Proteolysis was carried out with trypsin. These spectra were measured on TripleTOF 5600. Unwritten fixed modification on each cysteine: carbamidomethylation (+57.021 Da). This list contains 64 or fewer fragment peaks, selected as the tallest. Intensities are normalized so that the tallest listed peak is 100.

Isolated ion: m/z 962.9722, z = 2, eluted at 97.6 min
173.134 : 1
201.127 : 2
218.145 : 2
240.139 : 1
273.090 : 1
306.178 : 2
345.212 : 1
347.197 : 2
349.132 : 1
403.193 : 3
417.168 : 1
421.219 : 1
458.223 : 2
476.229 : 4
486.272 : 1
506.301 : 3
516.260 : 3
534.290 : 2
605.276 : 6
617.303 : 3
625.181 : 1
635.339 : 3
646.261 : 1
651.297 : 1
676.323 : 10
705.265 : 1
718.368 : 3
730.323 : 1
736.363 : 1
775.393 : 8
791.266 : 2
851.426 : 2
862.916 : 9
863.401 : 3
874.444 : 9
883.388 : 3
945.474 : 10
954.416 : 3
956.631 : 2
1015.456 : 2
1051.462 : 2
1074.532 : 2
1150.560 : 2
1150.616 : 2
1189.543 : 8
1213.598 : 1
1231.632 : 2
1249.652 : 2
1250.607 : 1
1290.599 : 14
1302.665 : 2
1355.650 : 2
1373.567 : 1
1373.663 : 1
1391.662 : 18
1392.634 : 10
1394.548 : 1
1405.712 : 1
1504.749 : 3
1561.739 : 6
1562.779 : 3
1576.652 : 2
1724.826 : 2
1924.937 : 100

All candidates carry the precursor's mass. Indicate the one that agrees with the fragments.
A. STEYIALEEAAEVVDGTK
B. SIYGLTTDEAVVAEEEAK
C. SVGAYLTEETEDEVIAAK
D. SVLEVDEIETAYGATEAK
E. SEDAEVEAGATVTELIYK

Answer: B (SIYGLTTDEAVVAEEEAK).

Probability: 99%
Peak labels:
b2	201.127
y3	347.197
b4-H2O	403.193
y4-H2O	458.223
y4	476.229
a5	506.301
b5	534.290
y5	605.276
b6	635.339
y6	676.323
b7-H2O	718.368
y7	775.393
b8	851.426
y16++	862.916
y8	874.444
y9	945.474
y10	1074.532
b11	1150.560
y11	1189.543
b12-H2O	1231.632
b12	1249.652
y12	1290.599
b13-H2O	1302.665
y13-H2O	1373.663
y13	1391.662
y14	1504.749
y15	1561.739
y16	1724.826
prec	1924.937